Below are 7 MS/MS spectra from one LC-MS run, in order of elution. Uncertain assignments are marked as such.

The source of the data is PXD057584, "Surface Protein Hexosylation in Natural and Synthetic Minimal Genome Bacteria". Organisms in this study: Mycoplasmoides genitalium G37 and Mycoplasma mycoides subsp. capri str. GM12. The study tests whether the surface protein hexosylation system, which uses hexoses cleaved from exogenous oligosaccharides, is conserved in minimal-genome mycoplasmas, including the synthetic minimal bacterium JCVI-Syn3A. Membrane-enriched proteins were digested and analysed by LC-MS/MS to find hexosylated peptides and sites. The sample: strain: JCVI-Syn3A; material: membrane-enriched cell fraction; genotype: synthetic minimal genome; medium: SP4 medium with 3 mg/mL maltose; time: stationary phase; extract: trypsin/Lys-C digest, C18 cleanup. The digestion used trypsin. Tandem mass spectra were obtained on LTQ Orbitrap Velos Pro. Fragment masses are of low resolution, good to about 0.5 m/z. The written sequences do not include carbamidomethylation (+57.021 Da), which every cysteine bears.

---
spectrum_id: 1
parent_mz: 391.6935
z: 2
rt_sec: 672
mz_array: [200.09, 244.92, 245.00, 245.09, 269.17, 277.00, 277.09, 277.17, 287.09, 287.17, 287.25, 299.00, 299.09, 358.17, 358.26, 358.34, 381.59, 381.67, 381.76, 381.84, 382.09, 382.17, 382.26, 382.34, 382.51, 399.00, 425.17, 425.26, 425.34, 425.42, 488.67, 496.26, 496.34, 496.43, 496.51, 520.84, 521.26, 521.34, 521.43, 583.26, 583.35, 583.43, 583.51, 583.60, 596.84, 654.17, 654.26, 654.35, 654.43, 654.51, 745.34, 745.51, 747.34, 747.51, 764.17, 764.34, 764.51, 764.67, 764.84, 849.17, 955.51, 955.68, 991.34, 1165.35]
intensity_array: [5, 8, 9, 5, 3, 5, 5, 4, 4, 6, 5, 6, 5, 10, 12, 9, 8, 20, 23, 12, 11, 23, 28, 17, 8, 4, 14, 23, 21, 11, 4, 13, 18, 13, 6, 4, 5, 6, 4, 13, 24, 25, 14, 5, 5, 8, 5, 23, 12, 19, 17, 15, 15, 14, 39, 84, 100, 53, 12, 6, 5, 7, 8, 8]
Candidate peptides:
  AGASAYSR (90%)
Modified residues: none
Precursor mass error: +0.7 ppm
Matched intensity: 13%
Bonds covered: 5 of 7
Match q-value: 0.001
Protein match: Serine hydroxymethyltransferase (glyA, Q6MS85)
Residues: 167-174
Residues whose order the peaks leave open: A1-G2, S7-R8
Assignments: b3 (200.09), y2-17 (245.09), b4-18 (269.17), b4 (287.17), b5 (358.26), y3 (425.26), y4 (496.34), b6 (521.34), y5 (583.43), y6 (654.35)

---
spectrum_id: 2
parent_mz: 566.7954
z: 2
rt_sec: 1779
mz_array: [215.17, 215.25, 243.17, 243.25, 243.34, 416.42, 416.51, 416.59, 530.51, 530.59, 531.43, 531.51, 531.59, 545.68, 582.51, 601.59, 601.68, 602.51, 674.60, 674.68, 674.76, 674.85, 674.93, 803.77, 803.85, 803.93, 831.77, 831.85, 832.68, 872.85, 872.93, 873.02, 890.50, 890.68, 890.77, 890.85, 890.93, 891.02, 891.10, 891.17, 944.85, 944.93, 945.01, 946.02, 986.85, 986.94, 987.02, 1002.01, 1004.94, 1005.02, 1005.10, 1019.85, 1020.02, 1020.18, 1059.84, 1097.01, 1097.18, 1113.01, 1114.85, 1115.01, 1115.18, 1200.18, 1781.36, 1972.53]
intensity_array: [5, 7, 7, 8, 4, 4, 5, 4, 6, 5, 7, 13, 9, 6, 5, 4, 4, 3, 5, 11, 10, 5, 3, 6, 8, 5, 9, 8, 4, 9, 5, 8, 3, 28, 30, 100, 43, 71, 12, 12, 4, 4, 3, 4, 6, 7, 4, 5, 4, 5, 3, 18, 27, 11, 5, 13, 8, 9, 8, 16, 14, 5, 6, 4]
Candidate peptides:
  IESEEELRK (90%)
Modified residues: none
Precursor mass error: -0.8 ppm
Matched intensity: 25%
Bonds covered: 7 of 8
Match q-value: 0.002
Protein match: Cell division protein FtsZ (ftsZ, A0AAE2EJT1)
Residues: 80-88
Residues whose order the peaks leave open: L7-R8
Assignments: b2 (243.25), y3 (416.51), y4 (545.68), y5 (674.68), y6 (803.85), y7-18 (872.85), y7 (890.85), b8 (986.94), y8 (1019.85)

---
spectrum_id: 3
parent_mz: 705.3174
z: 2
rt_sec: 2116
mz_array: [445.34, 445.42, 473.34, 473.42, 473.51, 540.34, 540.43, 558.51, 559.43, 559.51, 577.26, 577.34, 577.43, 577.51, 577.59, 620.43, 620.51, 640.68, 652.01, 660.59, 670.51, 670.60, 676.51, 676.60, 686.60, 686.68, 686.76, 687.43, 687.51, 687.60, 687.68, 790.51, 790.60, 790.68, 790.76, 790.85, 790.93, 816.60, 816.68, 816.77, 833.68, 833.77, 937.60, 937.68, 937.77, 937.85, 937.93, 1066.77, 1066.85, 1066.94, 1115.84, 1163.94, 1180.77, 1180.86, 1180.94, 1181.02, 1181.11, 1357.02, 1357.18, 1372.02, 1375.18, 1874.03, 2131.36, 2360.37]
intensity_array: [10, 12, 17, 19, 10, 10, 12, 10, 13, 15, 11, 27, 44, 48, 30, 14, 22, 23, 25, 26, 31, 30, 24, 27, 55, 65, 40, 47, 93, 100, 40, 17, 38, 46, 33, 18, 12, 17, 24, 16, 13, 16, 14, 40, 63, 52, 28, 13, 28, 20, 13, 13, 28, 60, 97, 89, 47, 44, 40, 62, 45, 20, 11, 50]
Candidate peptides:
  TQNEFNVDNNSK (90%)
Modified residues: none
Precursor mass error: -1.2 ppm
Matched intensity: 20%
Bonds covered: 6 of 11
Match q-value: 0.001
Protein match: Phenylalanine--tRNA ligase beta subunit (pheT, Q6MT18)
Residues: 320-331
Residues whose order the peaks leave open: T1-Q2, D8-K12
Assignments: a4 or y4-17 (445.34), b4 (473.42), y5-18 (559.51), y5 (577.51), b5 (620.51), y6 (676.60), y7 (790.68), b7-17 (816.68), b7 (833.77), y8 (937.77), y9 (1066.85), y10 (1180.94)

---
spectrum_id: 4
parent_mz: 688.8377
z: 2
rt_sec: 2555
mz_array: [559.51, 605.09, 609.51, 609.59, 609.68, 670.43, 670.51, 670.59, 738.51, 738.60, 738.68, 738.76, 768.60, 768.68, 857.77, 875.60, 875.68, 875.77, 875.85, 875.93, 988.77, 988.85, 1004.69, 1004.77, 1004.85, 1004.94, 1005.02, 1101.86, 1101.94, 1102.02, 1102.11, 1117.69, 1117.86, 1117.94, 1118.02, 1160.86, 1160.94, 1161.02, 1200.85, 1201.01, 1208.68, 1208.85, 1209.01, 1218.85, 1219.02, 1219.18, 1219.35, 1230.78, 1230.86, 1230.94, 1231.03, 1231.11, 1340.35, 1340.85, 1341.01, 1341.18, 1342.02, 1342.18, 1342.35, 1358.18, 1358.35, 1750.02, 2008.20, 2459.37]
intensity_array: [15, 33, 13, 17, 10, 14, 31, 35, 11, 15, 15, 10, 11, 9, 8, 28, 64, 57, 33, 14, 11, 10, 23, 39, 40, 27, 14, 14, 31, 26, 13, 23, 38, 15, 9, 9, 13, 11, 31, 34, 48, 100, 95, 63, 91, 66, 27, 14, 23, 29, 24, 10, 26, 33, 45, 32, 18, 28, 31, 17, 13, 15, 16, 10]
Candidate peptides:
  SATLEHEGYLEK (90%)
Modified residues: none
Precursor mass error: -0.8 ppm
Matched intensity: 21%
Bonds covered: 9 of 11
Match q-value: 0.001
Protein match: Heat-inducible transcription repressor HrcA (hrcA, Q6MT04)
Residues: 46-57
Residues whose order the peaks leave open: S1-A2, G8-Y9
Assignments: y9^2 (559.51), y5 (609.59), y6 (738.68), b7 (768.60), y7-18 (857.77), y7 (875.68), b9 (988.77), y8 (1004.85), b10 (1101.94), y9 (1117.86), y10 (1219.02), b11 (1230.94)

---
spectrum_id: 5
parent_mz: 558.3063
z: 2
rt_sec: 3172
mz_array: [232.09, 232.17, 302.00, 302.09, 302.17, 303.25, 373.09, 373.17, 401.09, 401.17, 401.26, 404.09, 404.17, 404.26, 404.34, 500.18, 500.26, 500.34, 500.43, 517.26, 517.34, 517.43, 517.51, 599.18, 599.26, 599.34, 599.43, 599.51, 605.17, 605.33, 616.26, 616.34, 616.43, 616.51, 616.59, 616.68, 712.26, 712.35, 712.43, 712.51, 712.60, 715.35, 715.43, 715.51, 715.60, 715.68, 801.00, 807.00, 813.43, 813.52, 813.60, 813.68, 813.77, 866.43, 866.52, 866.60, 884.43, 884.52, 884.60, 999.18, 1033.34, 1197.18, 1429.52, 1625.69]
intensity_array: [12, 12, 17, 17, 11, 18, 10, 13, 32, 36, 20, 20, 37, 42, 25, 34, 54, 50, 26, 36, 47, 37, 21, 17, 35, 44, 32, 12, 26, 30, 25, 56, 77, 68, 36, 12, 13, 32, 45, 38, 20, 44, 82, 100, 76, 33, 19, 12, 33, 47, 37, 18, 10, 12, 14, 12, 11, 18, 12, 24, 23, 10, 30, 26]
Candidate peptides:
  DADVVVITAGR (99%)
Modified residues: none
Precursor mass error: -0.2 ppm
Matched intensity: 30%
Bonds covered: 7 of 10
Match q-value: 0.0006
Protein match: L-lactate dehydrogenase (ldh, P62054)
Residues: 74-84
Residues whose order the peaks leave open: D1-D3, G10-R11
Assignments: y2 (232.09), b3 (302.09), y3 (303.25), a4 (373.17), b4 (401.17), y4 (404.26), b5 (500.26), y5 (517.34), b6 (599.34), y6 (616.43), b7 (712.43), y7 (715.51), b8 (813.52), b9-18 (866.52), b9 (884.52)

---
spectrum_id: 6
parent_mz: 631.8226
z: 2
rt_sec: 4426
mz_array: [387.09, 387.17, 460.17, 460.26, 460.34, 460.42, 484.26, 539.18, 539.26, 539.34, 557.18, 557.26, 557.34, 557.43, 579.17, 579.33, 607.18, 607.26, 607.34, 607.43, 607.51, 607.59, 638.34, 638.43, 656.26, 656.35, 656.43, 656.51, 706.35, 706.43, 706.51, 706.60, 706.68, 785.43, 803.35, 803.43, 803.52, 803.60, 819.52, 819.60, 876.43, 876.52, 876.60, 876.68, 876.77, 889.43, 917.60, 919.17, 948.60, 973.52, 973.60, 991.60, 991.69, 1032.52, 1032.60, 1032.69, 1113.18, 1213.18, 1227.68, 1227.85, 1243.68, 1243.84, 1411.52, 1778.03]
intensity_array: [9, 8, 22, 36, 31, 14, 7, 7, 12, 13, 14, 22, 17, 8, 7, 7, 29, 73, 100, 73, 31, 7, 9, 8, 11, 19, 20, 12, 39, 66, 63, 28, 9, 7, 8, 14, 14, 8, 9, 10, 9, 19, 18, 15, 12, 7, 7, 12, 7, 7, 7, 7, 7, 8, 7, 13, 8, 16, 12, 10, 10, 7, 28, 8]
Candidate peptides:
  VGDDGLVFGIDR (99%)
Modified residues: none
Precursor mass error: +0.3 ppm
Matched intensity: 29%
Bonds covered: 6 of 11
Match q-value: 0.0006
Protein match: Transketolase (tkt, A0AAE2EHI4)
Residues: 614-625
Residues whose order the peaks leave open: V1-D3, G9-R12
Assignments: b4 (387.09), y4 (460.26), b6-18 (539.34), b6 (557.26), y5 (607.34), b7-18 (638.34), b7 (656.43), y6 (706.43), b8-18 (785.43), b8 (803.43), y7 (819.60), y8 (876.52), y9 (991.60)

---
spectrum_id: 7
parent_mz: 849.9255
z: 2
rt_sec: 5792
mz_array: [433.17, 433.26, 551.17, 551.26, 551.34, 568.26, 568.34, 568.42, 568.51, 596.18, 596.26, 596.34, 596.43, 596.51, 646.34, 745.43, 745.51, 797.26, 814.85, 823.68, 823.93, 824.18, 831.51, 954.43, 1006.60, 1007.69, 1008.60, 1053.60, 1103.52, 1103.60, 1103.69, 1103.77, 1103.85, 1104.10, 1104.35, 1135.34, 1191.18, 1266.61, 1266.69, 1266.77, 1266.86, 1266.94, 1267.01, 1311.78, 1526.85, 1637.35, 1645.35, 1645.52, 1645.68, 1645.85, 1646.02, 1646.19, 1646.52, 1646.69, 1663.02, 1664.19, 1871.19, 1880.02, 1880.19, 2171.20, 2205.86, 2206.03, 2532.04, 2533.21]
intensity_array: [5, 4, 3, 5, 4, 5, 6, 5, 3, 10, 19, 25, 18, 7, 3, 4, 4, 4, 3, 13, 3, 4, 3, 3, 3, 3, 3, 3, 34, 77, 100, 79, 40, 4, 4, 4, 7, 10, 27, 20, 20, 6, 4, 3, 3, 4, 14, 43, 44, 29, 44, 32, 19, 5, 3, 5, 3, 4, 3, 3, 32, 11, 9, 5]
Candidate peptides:
  GDFLYPNFVEEIQK (60%)
Assignments: b4 (433.17), a5 (568.34), b5 (596.34), y5 (646.34), y6 (745.51), b8 (954.43), y8 (1006.60), b9 (1053.60), y9 (1103.69), y10 (1266.69), b11 (1311.78), y12 (1526.85)